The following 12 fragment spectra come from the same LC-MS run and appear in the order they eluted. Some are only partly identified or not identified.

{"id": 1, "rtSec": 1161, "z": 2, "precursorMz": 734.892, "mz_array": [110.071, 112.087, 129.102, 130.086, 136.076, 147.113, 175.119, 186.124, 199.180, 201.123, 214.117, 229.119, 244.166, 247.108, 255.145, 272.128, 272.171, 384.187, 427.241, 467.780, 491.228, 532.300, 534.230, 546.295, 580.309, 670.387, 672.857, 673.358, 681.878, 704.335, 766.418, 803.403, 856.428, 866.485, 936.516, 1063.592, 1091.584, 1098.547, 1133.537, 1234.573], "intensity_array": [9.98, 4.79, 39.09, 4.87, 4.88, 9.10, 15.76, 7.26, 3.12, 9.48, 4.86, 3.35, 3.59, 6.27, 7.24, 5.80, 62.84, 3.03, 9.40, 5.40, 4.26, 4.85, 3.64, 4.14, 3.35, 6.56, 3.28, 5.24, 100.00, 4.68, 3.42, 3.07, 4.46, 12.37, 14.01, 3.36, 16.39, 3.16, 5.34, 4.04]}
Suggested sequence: KEIEIGVPNAQDR [moderate, 65%]
Peak labels:
m/z 175.12: y1
m/z 866.49: b8
m/z 670.39: b6
m/z 112.09: immonium R-NH3
m/z 856.43: y8
m/z 1098.55: y10

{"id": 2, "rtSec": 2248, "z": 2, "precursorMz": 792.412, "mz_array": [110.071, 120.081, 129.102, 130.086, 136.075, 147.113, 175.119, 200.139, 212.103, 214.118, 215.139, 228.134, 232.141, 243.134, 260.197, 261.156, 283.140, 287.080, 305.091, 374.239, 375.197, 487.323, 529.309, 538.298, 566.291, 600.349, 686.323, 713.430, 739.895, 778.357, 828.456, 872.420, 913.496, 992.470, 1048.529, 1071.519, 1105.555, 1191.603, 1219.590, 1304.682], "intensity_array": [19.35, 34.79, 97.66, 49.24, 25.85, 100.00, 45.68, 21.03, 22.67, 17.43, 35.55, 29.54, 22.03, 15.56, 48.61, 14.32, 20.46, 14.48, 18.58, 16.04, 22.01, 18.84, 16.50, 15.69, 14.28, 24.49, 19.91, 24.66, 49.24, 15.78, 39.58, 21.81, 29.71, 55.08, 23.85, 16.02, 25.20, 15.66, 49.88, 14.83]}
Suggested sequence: APNISM(+57.02)PDVDLNLK [very weak, 25%] / (+57.02)-APNISMPDVDLNLK [very weak, 10%]
The peaks do not settle the modification site.
Peak labels for the first candidate:
m/z 147.11: y1
m/z 129.10: y1-H2O
m/z 130.09: y1-NH3
m/z 260.20: y2
m/z 913.50: y8
m/z 283.14: b3
m/z 487.32: y4
m/z 374.24: y3

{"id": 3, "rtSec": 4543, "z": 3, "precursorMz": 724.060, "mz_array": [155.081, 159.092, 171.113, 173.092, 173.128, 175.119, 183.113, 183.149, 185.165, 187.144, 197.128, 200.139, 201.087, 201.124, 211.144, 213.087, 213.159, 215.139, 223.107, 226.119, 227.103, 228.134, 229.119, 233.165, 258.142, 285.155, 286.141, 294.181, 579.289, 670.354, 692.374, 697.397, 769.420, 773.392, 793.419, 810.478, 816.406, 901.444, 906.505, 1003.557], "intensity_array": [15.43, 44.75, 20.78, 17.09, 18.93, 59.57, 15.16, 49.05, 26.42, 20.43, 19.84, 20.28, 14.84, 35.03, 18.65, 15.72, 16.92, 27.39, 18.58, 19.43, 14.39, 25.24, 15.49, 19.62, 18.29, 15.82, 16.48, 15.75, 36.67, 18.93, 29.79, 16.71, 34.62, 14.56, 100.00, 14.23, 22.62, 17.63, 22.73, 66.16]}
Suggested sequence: AENGK(+57.02)LVINGNPITIFQER [weak, 40%] / (+57.02)-AENGKLVINGNPITIFQER [very weak, 30%]
The peaks do not settle the modification site.
Peak labels for the first candidate:
m/z 793.42: y6
m/z 1003.56: y8
m/z 175.12: y1
m/z 579.29: y4
m/z 769.42: b7
m/z 692.37: y5
m/z 906.51: y7
m/z 670.35: b6
m/z 173.09: a2
m/z 285.16: internal ING
m/z 201.09: b2

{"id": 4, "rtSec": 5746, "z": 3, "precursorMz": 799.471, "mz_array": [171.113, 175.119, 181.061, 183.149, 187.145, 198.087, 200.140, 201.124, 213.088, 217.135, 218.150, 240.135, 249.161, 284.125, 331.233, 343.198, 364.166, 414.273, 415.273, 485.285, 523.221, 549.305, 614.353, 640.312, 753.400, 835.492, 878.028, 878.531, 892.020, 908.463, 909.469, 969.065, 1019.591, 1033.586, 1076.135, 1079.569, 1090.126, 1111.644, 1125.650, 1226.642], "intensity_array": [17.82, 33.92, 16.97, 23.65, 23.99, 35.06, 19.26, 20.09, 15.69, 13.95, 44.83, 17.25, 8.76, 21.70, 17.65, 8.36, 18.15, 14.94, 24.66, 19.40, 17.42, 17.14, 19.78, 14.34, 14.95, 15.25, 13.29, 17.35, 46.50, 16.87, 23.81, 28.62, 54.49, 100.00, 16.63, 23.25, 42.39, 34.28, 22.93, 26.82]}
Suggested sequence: STITSREIQTAVRLLLPGELAK [moderate, 80%]
Peak labels:
m/z 1033.59: b19²⁺
m/z 892.02: b16²⁺
m/z 218.15: y2
m/z 1090.13: b20²⁺
m/z 969.07: b18²⁺
m/z 1125.65: b21²⁺
m/z 284.13: internal PGE
m/z 201.12: y2-NH3
m/z 614.35: y6
m/z 200.14: y2-H2O
m/z 331.23: y3
m/z 835.49: b15²⁺
m/z 343.20: internal IQT

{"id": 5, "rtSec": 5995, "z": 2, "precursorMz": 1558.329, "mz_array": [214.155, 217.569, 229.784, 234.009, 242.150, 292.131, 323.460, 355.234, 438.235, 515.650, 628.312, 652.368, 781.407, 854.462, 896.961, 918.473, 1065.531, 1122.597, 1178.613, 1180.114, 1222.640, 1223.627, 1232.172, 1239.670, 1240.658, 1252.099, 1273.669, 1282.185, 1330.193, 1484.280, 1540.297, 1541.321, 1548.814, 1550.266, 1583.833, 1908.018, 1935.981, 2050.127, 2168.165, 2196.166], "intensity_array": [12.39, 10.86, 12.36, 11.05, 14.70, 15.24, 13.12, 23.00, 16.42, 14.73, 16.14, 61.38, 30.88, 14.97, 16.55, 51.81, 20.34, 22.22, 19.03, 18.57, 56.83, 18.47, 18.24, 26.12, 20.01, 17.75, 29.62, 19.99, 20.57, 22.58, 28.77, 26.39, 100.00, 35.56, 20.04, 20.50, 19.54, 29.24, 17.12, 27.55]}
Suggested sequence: QLLLTADDRVNPC(+57.02)IGGVILFHETLYQK selected as M+2 [very strong, 99%]
Peak labels:
m/z 1548.81: p-NH3²⁺
m/z 652.37: y5
m/z 1222.64: b11-NH3
m/z 918.47: y7
m/z 781.41: y6
m/z 1273.67: y10-H2O
m/z 2196.17: b20
m/z 1239.67: b11
m/z 355.23: b3
m/z 1484.28: b26²⁺
m/z 1122.60: y19²⁺
m/z 1330.19: b24-NH3²⁺
m/z 1065.53: y8
m/z 1282.19: b23²⁺
m/z 1178.61: y9
m/z 1180.11: y20²⁺
m/z 438.24: y3
m/z 292.13: internal YQ
m/z 242.15: b2
m/z 214.16: a2

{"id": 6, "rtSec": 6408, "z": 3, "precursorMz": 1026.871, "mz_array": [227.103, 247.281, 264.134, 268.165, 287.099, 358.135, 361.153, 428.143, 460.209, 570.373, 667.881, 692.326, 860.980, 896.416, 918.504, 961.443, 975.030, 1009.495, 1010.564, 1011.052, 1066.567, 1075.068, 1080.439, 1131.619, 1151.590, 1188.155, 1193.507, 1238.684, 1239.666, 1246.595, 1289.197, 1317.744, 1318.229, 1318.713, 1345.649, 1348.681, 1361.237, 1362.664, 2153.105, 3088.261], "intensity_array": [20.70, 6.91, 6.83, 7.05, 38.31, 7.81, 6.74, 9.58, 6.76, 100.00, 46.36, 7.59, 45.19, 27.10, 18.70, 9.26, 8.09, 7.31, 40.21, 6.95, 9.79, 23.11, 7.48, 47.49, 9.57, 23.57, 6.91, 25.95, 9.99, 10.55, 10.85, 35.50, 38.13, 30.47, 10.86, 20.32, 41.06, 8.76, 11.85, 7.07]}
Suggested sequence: DGNASGTTLLEALDC(+57.02)ILPPTRPTDK(+57.02)PLR [very weak, 35%]
Peak labels:
m/z 570.37: y4
m/z 1131.62: y19²⁺
m/z 667.88: y11²⁺
m/z 860.98: y14²⁺
m/z 1361.24: y24²⁺
m/z 1010.56: y17²⁺
m/z 287.10: b3
m/z 1317.74: y11-NH3
m/z 1238.68: y21²⁺
m/z 1188.16: y20²⁺
m/z 1075.07: y18²⁺
m/z 918.50: y15²⁺
m/z 1289.20: y22²⁺
m/z 1246.60: b24-NH3²⁺
m/z 1066.57: y18-NH3²⁺
m/z 428.14: b5-NH3
m/z 975.03: y16²⁺
m/z 358.14: b4

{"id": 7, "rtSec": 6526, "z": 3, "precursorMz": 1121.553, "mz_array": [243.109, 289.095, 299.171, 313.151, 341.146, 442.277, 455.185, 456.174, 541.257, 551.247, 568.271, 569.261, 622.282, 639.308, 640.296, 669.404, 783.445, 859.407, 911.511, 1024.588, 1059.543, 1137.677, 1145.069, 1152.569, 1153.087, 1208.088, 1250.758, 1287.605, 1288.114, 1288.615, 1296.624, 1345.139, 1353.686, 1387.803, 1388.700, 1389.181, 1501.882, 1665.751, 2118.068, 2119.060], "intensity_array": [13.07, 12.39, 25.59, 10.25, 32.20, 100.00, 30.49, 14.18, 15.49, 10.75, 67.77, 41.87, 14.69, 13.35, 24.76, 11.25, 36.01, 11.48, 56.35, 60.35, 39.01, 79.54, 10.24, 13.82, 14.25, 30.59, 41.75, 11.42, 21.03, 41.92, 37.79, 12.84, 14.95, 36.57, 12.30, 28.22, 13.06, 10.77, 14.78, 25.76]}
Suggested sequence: unknown

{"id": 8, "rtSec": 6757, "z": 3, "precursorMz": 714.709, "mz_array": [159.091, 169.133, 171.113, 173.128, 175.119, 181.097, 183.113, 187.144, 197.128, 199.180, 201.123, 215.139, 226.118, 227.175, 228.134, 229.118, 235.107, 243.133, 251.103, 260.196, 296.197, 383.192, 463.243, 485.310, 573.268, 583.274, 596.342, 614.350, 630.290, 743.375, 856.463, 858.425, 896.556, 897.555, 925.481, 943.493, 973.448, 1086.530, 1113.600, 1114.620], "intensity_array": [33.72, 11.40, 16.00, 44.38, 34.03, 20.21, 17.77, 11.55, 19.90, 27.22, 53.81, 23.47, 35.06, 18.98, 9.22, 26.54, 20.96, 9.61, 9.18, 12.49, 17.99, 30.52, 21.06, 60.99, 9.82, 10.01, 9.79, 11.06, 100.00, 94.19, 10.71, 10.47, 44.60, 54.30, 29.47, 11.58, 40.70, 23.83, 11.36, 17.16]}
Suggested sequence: M(+15.99)IT(-18.01)SAAGIISLLDEDEPQLK [weak, 45%] / M(+15.99)ITS(-18.01)AAGIISLLDEDEPQLK [weak, 40%]
The peaks do not settle the modification site.
Peak labels for the first candidate:
m/z 630.29: b7
m/z 743.38: b8
m/z 485.31: y4
m/z 973.45: y8
m/z 925.48: b10-H2O
m/z 1086.53: y9
m/z 197.13: b2-CH4SO
m/z 260.20: y2
m/z 943.49: b10
m/z 614.35: y5
m/z 856.46: b9
m/z 858.43: y7
m/z 573.27: b6
m/z 596.34: y5-H2O

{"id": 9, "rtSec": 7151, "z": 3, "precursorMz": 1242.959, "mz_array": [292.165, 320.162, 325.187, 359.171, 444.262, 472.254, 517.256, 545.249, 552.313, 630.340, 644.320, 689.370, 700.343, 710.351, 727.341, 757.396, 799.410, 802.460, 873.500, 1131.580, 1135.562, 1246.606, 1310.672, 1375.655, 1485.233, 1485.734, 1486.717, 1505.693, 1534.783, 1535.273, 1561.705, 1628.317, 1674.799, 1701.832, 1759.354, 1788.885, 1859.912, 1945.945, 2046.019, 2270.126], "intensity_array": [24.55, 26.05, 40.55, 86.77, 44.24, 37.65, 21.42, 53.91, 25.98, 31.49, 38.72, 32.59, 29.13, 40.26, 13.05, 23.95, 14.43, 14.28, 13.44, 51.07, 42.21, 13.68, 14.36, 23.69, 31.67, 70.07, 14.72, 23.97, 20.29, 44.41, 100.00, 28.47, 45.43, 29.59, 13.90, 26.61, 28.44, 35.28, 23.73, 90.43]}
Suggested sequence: IPNFWVTTFVN(+0.98)HPQVSALLGEEDEEALHYLTR [weak, 45%] / IPNFWVTTFVNHPQVSALLGEEDEEALHYLTR selected as M+1 [very weak, 25%]
The 1 Da shift has two readings: isotope or deamidation.
Peak labels for the first candidate:
m/z 1561.71: y13
m/z 2270.13: y20
m/z 359.17: internal PNF
m/z 1485.73: y26²⁺
m/z 545.25: internal PNFW
m/z 1131.58: y9
m/z 1674.80: y14
m/z 1535.27: y27²⁺
m/z 444.26: a4
m/z 1135.56: y20²⁺
m/z 325.19: b3
m/z 644.32: internal PNFWV
m/z 472.25: b4
m/z 1945.95: y17
m/z 689.37: y5
m/z 1701.83: y29²⁺
m/z 1628.32: y28²⁺
m/z 552.31: y4
m/z 757.40: b6
m/z 1375.66: y11
m/z 802.46: y6
m/z 1246.61: y10
m/z 873.50: y7

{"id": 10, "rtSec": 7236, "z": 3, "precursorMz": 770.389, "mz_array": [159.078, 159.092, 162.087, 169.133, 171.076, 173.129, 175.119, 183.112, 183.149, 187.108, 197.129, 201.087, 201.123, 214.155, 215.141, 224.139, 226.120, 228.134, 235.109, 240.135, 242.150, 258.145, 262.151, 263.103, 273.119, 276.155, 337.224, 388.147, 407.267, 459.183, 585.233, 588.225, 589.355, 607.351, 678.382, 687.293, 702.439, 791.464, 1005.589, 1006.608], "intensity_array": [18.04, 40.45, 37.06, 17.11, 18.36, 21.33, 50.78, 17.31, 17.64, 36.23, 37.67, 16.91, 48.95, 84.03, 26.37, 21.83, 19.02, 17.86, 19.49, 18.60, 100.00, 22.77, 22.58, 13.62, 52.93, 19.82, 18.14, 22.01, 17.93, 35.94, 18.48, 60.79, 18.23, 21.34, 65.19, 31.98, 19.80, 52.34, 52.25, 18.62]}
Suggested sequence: (+57.02)-SQDAEVGDGTTSVTLLAAEFLK [weak, 40%]
Peak labels:
m/z 678.38: y6
m/z 588.23: b5
m/z 273.12: b2
m/z 791.46: y7
m/z 1005.59: y9
m/z 459.18: b4
m/z 687.29: b6
m/z 388.15: b3
m/z 607.35: y5
m/z 407.27: y3

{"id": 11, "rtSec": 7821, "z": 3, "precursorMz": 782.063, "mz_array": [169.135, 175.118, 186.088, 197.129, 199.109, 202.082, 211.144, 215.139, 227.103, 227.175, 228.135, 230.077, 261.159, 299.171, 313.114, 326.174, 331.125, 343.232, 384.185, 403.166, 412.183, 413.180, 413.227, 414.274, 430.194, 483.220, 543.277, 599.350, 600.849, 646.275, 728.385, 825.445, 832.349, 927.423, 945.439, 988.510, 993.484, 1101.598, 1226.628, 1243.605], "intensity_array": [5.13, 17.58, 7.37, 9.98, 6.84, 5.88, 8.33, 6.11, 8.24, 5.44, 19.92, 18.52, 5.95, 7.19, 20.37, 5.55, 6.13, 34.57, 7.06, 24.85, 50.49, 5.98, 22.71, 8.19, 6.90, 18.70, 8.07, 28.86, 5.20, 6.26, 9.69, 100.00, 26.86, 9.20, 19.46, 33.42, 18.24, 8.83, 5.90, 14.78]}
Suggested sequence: (+57.02)-DGTVLC(+57.02)ELINALYPEGQAPVK [moderate, 75%]
Peak labels:
m/z 825.45: y8
m/z 412.18: b4-H2O
m/z 343.23: y3
m/z 988.51: y9
m/z 599.35: y6
m/z 832.35: b7
m/z 403.17: internal LC(+57.02)E
m/z 413.23: y8²⁺
m/z 313.11: b3-H2O
m/z 228.14: internal IN
m/z 945.44: b8
m/z 483.22: internal PEGQA
m/z 230.08: b2
m/z 1243.61: b11
m/z 197.13: internal PV
m/z 728.39: y7
m/z 927.42: b8-H2O
m/z 1101.60: y10
m/z 227.10: internal PE
m/z 414.27: y4
m/z 543.28: b5
m/z 186.09: internal NA
m/z 299.17: internal INA
m/z 430.19: b4
m/z 199.11: internal PE-CO
m/z 331.13: b3
m/z 202.08: a2
m/z 227.18: internal LI
m/z 169.14: internal PV-CO

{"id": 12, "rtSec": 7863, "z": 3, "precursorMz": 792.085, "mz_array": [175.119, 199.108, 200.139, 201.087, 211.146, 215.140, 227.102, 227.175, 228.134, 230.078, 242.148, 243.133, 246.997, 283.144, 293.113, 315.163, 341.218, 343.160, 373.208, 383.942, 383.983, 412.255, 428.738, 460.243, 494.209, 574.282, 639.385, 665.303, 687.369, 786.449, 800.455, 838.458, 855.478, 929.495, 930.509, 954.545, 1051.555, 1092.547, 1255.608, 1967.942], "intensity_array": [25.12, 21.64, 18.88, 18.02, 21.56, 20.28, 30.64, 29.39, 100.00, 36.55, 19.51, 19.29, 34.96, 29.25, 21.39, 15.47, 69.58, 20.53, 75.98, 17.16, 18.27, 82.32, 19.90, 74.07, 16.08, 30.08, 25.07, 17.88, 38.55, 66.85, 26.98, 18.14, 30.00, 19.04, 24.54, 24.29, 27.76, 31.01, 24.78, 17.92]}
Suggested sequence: (+57.02)-LGLALNFSVFYYEILNSPEK [moderate, 75%]
Peak labels:
m/z 228.13: b2
m/z 412.26: b4
m/z 373.21: y3
m/z 460.24: y4
m/z 341.22: b3
m/z 786.45: b7
m/z 687.37: y6
m/z 1092.55: y9
m/z 227.10: internal PE
m/z 574.28: y5
m/z 855.48: b8-H2O
m/z 227.18: internal IL
m/z 800.46: y7
m/z 639.39: b6
m/z 1255.61: y10
m/z 954.55: b9-H2O
m/z 199.11: internal PE-CO
m/z 293.11: internal YE
m/z 215.14: internal EI-CO
m/z 242.15: internal GLA
m/z 243.13: internal EI
m/z 929.50: y8
m/z 200.14: a2

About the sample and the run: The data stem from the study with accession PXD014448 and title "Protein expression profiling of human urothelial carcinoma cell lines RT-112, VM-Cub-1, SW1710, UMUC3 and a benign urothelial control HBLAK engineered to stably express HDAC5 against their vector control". The sample was obtained from Homo sapiens. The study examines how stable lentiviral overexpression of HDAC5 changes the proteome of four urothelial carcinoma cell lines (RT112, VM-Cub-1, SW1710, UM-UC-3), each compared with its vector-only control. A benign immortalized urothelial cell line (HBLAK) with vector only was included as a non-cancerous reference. Cells lysed in urea/thiourea/CHAPS buffer, proteins stacked in acrylamide gel, in-gel trypsin digestion; label-free LC-MS on Ultimate 3000 RSLC with 2 h gradient and Q Exactive Plus, data-dependent top10; MaxQuant LFQ. Enzyme: trypsin. The technique used to fragment the peptides was HCD.